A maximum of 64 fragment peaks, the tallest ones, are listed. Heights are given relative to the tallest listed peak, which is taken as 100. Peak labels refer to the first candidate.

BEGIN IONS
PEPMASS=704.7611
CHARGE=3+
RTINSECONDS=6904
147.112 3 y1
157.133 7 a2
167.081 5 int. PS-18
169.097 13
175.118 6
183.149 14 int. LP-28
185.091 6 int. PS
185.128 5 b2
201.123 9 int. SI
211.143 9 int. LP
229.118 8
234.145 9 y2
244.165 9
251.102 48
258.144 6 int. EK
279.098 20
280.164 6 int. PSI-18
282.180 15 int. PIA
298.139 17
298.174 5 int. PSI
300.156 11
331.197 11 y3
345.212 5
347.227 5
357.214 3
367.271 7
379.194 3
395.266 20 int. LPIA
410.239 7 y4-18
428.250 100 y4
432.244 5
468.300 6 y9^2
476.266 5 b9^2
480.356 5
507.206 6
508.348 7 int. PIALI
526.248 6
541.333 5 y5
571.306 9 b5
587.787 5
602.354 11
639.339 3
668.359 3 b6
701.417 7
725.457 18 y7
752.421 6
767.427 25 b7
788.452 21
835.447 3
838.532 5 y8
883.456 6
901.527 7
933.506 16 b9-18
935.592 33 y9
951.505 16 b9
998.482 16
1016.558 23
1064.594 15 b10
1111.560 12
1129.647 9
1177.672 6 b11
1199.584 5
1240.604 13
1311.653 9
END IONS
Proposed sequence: AIEKEPVPSILPIALIPPSK
Confidence: 99%
Alternatives: none found
PTMs: none | Monoisotopic mass: 2111.2606 Da | Mass error: +0.4 ppm | Matched intensity: 55% | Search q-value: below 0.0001 | Protein match: EPS15 (MEDL_4772, A0A8S3PZB6) | Species: Mytilus edulis
Further peaks fit a co-eluting peptide: DYIDISVAVSTPK, charge 2, m/z 704.37; its peaks: y2 244.165, b2 279.098, y3 345.212, y4 432.244, b4 507.206, y7 701.417, y8 788.452, y9 901.527, y10 1016.558, y11 1129.647

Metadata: Sampled organism(s): Mytilus edulis. The enzyme used for digestion was trypsin. Spectra were acquired on Q Exactive.